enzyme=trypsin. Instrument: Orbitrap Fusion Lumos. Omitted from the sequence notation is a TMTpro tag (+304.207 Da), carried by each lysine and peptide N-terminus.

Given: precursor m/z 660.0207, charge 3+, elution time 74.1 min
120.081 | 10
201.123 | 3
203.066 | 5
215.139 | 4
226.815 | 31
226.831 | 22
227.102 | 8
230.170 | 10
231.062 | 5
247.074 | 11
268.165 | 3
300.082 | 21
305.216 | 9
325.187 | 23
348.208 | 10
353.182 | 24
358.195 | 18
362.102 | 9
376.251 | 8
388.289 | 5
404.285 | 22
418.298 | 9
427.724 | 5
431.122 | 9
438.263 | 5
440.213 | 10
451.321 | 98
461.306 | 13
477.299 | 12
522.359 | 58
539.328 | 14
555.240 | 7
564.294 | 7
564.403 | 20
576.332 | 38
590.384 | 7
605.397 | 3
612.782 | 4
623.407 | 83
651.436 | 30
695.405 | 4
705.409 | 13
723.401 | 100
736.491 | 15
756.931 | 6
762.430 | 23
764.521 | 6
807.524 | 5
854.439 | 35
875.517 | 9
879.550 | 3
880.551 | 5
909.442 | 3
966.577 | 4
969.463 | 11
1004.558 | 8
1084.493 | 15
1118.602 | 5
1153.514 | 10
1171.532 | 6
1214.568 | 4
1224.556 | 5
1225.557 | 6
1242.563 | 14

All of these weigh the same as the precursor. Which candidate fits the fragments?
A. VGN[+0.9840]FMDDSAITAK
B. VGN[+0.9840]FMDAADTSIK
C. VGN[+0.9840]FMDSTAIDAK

(A)

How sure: 99%
What each peak is:
ion	m/z
imm. F	120.081
int. DS	203.066
int. IT	215.139
int. DD	231.062
int. MD	247.074
tag ion	305.216
int. MDD	362.102
b1	404.285
y1	451.321
b2	461.306
y2	522.359
b3	576.332
y3-18	605.397
y3	623.407
a4	695.405
b4	723.401
y4	736.491
y5	807.524
b5	854.439
b6	969.463
b7	1084.493
b8-18	1153.514
b8	1171.532
a9	1214.568
b9-18	1224.556
b9-18+i	1225.557
b9	1242.563